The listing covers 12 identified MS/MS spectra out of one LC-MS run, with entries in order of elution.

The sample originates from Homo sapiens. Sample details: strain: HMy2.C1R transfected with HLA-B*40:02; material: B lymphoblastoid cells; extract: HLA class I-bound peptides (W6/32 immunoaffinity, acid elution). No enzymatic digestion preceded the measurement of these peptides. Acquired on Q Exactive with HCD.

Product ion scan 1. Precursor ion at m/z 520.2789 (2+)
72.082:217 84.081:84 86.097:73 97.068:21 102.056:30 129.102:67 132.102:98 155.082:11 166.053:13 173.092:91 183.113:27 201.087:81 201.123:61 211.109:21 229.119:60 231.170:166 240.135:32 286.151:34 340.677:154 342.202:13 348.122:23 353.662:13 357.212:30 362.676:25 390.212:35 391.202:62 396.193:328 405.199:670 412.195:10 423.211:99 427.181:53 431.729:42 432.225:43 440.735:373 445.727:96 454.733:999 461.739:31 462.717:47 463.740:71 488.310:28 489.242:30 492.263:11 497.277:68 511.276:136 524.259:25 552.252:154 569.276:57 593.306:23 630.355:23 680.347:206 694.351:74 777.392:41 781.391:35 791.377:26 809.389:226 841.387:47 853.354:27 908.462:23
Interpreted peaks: 132.102 = y1 +L; 231.170 = y2 +V; 488.310 = y4 +KE; 286.151 = b2 +RE; 423.211 = b3 +H; 552.252 = b4 +E; 680.347 = b5 +K; 340.677 = b5(2+); 809.389 = b6 +E; 405.199 = b6(2+); 908.462 = b7 +V; 454.733 = b7(2+); 342.202 = y3-H2O; 791.377 = b6-H2O; 396.193 = b6-H2O(2+); 445.727 = b7-H2O(2+); 524.259 = a4; 781.391 = a6; 511.276 = precursor-H2O(2+); 201.123 = int. EV-CO; 211.109 = int. EV-H2O; 229.119 = int. EV; 357.212 = int. KEV; 72.082 = immonium V; 84.081 = immonium K-NH3; 86.097 = immonium L/I; 102.056 = immonium E
Possible sequences: {"REHEKEVL": "99%"}
PTMs: none
Precursor mass error: -2.5 ppm
Bonds covered: 6 of 7
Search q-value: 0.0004
Order not shown by the fragments: R1-E2

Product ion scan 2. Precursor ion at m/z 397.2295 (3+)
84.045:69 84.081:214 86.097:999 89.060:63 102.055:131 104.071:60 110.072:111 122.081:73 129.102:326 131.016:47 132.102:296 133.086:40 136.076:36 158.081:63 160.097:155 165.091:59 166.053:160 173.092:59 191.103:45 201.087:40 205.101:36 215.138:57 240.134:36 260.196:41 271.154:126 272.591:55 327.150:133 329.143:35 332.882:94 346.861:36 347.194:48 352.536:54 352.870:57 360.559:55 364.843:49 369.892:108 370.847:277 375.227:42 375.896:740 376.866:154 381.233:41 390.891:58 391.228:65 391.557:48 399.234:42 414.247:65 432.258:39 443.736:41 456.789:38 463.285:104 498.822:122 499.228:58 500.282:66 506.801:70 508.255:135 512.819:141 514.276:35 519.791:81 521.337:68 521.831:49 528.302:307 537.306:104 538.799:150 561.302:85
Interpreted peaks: 166.053 = y1 +M[Oxidation]; 538.799 = y8(2+); 399.234 = b3 +LER; 463.285 = b7(2+); 512.819 = b8(2+) +V; 506.801 = y8-CH4SO(2+); 215.138 = a2; 375.896 = precursor-CH4SO(3+); 391.228 = precursor-H2O(3+); 391.557 = precursor-NH3(3+); 414.247 = int. ERK; 84.045 = immonium E-H2O; 84.081 = immonium K-NH3; 86.097 = immonium L/I; 102.055 = immonium E
Possible sequences: {"LERKLREVM[Oxidation]": "95%"}
PTMs: oxidation on M9
Precursor mass error: +1.5 ppm
Bonds covered: 4 of 8
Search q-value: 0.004
Order not shown by the fragments: E2-R3, K4-E7

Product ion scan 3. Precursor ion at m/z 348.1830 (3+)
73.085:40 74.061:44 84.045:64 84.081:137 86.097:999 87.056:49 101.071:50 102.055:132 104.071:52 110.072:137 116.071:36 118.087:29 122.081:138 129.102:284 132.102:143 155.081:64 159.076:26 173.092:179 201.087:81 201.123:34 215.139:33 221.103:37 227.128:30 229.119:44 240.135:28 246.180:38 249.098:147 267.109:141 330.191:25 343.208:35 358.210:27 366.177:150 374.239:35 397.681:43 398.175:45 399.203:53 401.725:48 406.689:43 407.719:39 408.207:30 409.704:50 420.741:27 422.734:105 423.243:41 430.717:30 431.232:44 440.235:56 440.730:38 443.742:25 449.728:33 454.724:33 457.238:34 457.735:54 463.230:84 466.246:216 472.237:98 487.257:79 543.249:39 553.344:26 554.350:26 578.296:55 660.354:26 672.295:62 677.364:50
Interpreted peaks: 132.102 = y1 +L; 374.239 = y3 +KN; 578.296 = y5 +GM[Oxidation]; 677.364 = y6 +V; 407.719 = y7(2+) +H; 472.237 = y8(2+) +E; 229.119 = b2 +VE; 366.177 = b3 +H; 399.203 = b7(2+); 440.235 = y8-CH4SO(2+); 463.230 = y8-H2O(2+); 201.123 = a2; 84.045 = immonium E-H2O; 84.081 = immonium K-NH3; 86.097 = immonium L/I; 87.056 = immonium N; 102.055 = immonium E; 110.072 = immonium H
Possible sequences: {"VEHVGM[Oxidation]KNL": "99%"}
PTMs: oxidation on M6
Precursor mass error: -0.5 ppm
Bonds covered: 7 of 8
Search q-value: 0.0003
Order not shown by the fragments: G5-M6

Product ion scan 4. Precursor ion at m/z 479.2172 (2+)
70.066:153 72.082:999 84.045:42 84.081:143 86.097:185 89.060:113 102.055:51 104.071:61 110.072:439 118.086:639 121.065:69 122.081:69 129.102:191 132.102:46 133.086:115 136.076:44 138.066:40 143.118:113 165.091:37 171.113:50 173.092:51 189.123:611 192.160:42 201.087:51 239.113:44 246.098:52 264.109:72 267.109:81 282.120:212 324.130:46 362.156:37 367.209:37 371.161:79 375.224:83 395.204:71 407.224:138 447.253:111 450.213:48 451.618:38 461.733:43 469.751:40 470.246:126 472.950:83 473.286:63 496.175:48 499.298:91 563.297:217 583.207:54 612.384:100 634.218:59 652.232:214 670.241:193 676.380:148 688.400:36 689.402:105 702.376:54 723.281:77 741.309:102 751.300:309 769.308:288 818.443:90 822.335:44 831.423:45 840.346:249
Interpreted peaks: 118.086 = y1 +V; 189.123 = y2 +A; 375.224 = y4 +SV; 324.130 = b3 +GEH; 496.175 = b5 +GD; 583.207 = b6 +S; 670.241 = b7 +S; 769.308 = b8 +V; 840.346 = b9 +A; 171.113 = y2-H2O; 652.232 = b7-H2O; 751.300 = b8-H2O; 822.335 = b9-H2O; 239.113 = int. EH-CO; 267.109 = int. EH; 72.082 = immonium V; 84.045 = immonium E-H2O; 102.055 = immonium E; 110.072 = immonium H
Possible sequences: {"GEHGDSSVAV": "99%"}
PTMs: none
Precursor mass error: -0.1 ppm
Bonds covered: 6 of 9
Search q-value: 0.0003
Order not shown by the fragments: G1-H3, G4-D5

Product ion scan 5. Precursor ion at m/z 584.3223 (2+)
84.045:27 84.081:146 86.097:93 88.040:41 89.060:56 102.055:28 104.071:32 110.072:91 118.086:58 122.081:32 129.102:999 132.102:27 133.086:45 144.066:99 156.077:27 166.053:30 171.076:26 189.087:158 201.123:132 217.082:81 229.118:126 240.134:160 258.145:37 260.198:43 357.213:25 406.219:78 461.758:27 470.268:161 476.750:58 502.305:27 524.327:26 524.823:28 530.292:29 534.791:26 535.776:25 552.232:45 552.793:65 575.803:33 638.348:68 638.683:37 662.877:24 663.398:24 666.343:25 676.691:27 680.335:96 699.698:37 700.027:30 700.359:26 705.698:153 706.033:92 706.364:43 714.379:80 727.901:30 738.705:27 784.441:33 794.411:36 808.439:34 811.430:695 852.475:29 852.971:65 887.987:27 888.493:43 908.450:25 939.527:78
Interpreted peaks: 132.102 = y1 +L; 260.198 = y2 +K; 502.305 = y4 +NQ; 714.379 = y6 +PD; 811.430 = y7 +P; 406.219 = y7(2+); 939.527 = y8 +K; 470.268 = y8(2+); 534.791 = y9(2+) +E; 229.118 = b2 +VE; 357.213 = b3 +K; 666.343 = b6 +PPD; 908.450 = b8 +NQ; 794.411 = y7-NH3; 461.758 = y8-NH3(2+); 201.123 = a2; 638.348 = a6; 575.803 = precursor-NH3(2+); 680.335 = int. PPDNQK; 84.045 = immonium E-H2O; 84.081 = immonium K-NH3; 86.097 = immonium L/I; 88.040 = immonium D; 102.055 = immonium E
Possible sequences: {"VEKPPDNQKL": "99%"}
PTMs: none
Precursor mass error: +0.4 ppm
Bonds covered: 7 of 9
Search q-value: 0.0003
Order not shown by the fragments: P5-D6, N7-Q8

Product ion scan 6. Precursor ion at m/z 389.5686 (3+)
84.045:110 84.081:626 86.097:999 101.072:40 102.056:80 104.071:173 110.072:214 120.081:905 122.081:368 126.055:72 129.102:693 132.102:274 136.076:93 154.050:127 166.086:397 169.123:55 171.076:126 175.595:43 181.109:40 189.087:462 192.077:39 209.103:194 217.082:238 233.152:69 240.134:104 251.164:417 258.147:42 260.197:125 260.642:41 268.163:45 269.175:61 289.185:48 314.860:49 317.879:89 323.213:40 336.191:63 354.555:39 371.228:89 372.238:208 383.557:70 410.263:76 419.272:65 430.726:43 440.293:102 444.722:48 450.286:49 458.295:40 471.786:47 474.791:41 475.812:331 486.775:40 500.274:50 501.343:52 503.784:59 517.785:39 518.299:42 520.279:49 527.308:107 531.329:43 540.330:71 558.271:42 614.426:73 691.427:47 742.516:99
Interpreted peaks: 132.102 = y1 +L; 260.197 = y2 +K; 501.343 = y4 +LQ; 614.426 = y5 +L; 742.516 = y6 +K; 440.293 = y7(2+) +H; 475.812 = y8(2+) +A; 540.330 = y9(2+) +E; 217.082 = b2 +SE; 518.299 = b9(2+); 371.228 = y3-NH3; 531.329 = y9-H2O(2+); 189.087 = a2; 383.557 = precursor-H2O(3+); 450.286 = int. AHKL; 84.045 = immonium E-H2O; 84.081 = immonium K-NH3; 86.097 = immonium L/I; 101.072 = immonium Q; 102.056 = immonium E; 110.072 = immonium H
Possible sequences: {"SEAHKLLQKL": "99%"}
PTMs: none
Precursor mass error: +1.8 ppm
Bonds covered: 8 of 9
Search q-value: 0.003
Order not shown by the fragments: L7-Q8

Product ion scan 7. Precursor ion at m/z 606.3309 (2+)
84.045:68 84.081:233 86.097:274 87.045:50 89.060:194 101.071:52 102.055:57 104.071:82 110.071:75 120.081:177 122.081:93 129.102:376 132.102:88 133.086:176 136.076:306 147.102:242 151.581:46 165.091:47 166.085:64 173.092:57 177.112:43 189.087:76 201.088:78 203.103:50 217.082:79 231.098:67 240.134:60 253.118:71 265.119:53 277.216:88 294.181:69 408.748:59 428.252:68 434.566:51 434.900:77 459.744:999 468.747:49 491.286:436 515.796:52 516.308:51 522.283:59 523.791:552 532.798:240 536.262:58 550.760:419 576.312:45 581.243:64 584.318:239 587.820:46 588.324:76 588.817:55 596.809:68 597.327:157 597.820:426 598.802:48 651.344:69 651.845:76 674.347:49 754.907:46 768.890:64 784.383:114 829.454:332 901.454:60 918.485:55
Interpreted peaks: 166.085 = y1 +F; 294.181 = y2 +K; 491.286 = y7(2+); 231.098 = b2 +TE; 918.485 = b7; 459.744 = b7(2+); 523.791 = b8(2+) +K; 408.748 = y6-H2O(2+); 901.454 = b7-NH3; 203.103 = a2; 597.327 = precursor-H2O(2+); 597.820 = precursor-NH3(2+); 84.045 = immonium E-H2O; 84.081 = immonium K-NH3; 86.097 = immonium L/I; 102.055 = immonium E; 120.081 = immonium F
Possible sequences: {"TEFRRIDKF": "90%"}
PTMs: none
Precursor mass error: +1.1 ppm
Bonds covered: 3 of 8
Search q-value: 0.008
Order not shown by the fragments: T1-E2, F3-D7

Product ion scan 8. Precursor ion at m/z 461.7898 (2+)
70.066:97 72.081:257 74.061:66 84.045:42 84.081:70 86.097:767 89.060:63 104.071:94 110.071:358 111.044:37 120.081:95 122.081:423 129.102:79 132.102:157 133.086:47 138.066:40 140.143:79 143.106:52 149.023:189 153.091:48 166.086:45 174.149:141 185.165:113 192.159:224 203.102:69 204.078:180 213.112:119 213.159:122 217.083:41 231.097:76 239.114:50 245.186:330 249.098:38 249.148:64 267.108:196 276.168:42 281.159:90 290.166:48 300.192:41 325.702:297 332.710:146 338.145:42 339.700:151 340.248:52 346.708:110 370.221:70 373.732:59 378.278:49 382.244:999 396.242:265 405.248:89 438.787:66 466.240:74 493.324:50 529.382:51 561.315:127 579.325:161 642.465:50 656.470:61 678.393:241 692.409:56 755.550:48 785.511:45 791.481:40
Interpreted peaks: 132.102 = y1 +L; 245.186 = y2 +L; 656.470 = y6; 785.511 = y7 +E; 267.108 = b2 +HE; 338.145 = b3 +A; 466.240 = b4 +K; 579.325 = b5 +L; 290.166 = b5(2+); 678.393 = b6 +V; 339.700 = b6(2+); 791.481 = b7 +L; 396.242 = b7(2+); 249.098 = b2-H2O; 561.315 = b5-H2O; 281.159 = b5-H2O(2+); 239.114 = a2; 185.165 = int. LV-CO; 213.159 = int. LV; 72.081 = immonium V; 84.045 = immonium E-H2O; 84.081 = immonium K-NH3; 86.097 = immonium L/I; 110.071 = immonium H
Possible sequences: {"HEAKLVLL": "99%"}
PTMs: none
Precursor mass error: +0.3 ppm
Bonds covered: 7 of 7
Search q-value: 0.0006
Order not shown by the fragments: none

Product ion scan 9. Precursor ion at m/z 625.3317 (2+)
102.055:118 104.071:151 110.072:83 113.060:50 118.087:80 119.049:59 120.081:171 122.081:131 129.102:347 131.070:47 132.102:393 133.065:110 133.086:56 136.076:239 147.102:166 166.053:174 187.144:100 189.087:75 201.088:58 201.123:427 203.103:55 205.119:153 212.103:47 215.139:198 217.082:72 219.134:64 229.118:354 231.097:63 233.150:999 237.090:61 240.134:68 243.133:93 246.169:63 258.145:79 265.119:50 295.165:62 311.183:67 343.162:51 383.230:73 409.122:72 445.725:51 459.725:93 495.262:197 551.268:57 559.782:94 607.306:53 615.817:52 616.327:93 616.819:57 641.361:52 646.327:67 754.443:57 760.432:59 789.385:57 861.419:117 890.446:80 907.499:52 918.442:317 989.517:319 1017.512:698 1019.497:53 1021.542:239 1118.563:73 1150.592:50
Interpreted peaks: 132.102 = y1 +L; 233.150 = y2 +T; 760.432 = y7; 907.499 = y8 +F; 1021.542 = y9 +N; 1150.592 = y10 +E; 229.118 = b2 +VE; 343.162 = b3 +N; 646.327 = b5 +FR; 861.419 = b7 +SQ; 918.442 = b8 +G; 459.725 = b8(2+); 1017.512 = b9 +V; 1118.563 = b10 +T; 559.782 = b10(2+); 215.139 = y2-H2O; 551.268 = b10-NH3(2+); 201.123 = a2; 890.446 = a8; 989.517 = a9; 616.327 = precursor-H2O(2+); 616.819 = precursor-NH3(2+); 240.134 = int. GVT-H2O; 258.145 = int. GVT; 102.055 = immonium E; 120.081 = immonium F
Possible sequences: {"VENFRSQGVTL": "99%"}
PTMs: none
Precursor mass error: +2.1 ppm
Bonds covered: 9 of 10
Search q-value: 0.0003
Order not shown by the fragments: S6-Q7

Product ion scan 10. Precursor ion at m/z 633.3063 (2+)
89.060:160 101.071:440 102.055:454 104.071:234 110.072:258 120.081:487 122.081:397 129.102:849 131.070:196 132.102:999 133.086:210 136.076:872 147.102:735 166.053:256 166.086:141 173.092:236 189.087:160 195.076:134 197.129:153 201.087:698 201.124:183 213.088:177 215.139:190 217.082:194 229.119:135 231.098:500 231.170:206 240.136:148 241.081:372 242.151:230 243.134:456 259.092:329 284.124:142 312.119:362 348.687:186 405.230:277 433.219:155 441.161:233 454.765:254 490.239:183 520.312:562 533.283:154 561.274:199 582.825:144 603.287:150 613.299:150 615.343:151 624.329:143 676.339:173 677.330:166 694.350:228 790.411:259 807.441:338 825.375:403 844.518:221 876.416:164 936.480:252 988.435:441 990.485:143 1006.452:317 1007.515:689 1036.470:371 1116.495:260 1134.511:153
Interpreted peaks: 132.102 = y1 +L; 694.350 = y5; 807.441 = y6 +L; 936.480 = y7 +E; 1007.515 = y8 +A; 259.092 = b2 +EE; 1006.452 = b8; 1134.511 = b9 +Q; 242.151 = y2-H2O; 243.134 = y2-NH3; 676.339 = y5-H2O; 677.330 = y5-NH3; 790.411 = y6-NH3; 990.485 = y8-NH3; 241.081 = b2-H2O; 312.119 = b3-H2O; 441.161 = b4-H2O; 825.375 = b7-H2O; 988.435 = b8-H2O; 1116.495 = b9-H2O; 102.055 = a1; 231.098 = a2; 173.092 = int. EA-CO; 201.087 = int. EA; 101.071 = immonium Q; 136.076 = immonium Y
Possible sequences: {"EEAELRDYQL": "99%"}
PTMs: none
Precursor mass error: +3.6 ppm
Bonds covered: 6 of 9
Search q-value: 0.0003
Order not shown by the fragments: R6-Y8

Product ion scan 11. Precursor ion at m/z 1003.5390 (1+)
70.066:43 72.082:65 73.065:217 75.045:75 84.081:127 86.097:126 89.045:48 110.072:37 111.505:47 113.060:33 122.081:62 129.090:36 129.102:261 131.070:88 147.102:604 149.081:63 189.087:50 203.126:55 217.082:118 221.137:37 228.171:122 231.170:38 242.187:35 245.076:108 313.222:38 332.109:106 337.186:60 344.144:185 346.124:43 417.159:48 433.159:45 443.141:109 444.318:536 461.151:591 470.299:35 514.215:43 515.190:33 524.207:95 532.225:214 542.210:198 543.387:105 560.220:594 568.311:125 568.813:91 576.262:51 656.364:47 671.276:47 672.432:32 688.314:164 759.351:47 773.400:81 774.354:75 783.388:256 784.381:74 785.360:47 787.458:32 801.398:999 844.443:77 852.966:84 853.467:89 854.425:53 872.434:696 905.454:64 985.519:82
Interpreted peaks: 444.318 = y4; 543.387 = y5 +V; 672.432 = y6 +E; 787.458 = y7 +D; 217.082 = b2 +SE; 332.109 = b3 +D; 461.151 = b4 +E; 560.220 = b5 +V; 688.314 = b6 +K; 801.398 = b7 +L; 872.434 = b8 +A; 443.141 = b4-H2O; 542.210 = b5-H2O; 783.388 = b7-H2O; 854.425 = b8-H2O; 189.087 = a2; 433.159 = a4; 532.225 = a5; 773.400 = a7; 844.443 = a8; 985.519 = precursor-H2O; 228.171 = int. VK; 242.187 = int. KL; 245.076 = int. ED; 313.222 = int. KLA; 344.144 = int. DEV; 470.299 = int. EVKL; 72.082 = immonium V; 84.081 = immonium K-NH3; 86.097 = immonium L/I
Possible sequences: {"SEDEVKLAL": "90%"}
PTMs: none
Precursor mass error: +8.4 ppm
Bonds covered: 7 of 8
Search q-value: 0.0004
Order not shown by the fragments: S1-E2

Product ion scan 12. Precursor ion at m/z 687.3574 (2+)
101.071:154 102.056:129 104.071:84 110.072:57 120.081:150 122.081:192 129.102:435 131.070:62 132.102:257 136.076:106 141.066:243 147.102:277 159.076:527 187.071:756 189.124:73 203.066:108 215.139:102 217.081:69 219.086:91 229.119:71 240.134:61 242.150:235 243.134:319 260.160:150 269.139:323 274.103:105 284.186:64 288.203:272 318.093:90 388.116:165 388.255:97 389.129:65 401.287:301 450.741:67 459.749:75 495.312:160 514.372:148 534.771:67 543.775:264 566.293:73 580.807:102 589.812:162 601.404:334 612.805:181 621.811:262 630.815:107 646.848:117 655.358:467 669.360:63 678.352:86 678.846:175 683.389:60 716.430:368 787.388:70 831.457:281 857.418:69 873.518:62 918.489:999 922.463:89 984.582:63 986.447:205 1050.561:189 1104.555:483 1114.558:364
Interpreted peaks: 132.102 = y1 +L; 260.160 = y2 +Q; 388.255 = y3 +K; 873.518 = y7; 388.116 = b3 +[Gln->pyro-Glu]-QEM[Oxidation]; 857.418 = b7; 1114.558 = b9 +EK; 621.811 = b10(2+) +Q; 242.150 = y2-H2O; 243.134 = y2-NH3; 922.463 = b8-CH4SO; 1050.561 = b9-CH4SO; 612.805 = b10-H2O(2+); 655.358 = precursor-CH4SO(2+); 678.352 = precursor-H2O(2+); 678.846 = precursor-NH3(2+); 101.071 = immonium Q; 102.056 = immonium E
Possible sequences: {"[Gln->pyro-Glu]-QEM[Oxidation]LSRIEKQL": "99%"}
PTMs: cyclisation to pyroglutamate on the N-terminus and oxidation on M3
Precursor mass error: -1.3 ppm
Bonds covered: 6 of 10
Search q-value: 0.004
Order not shown by the fragments: Q1-M3, S5-I7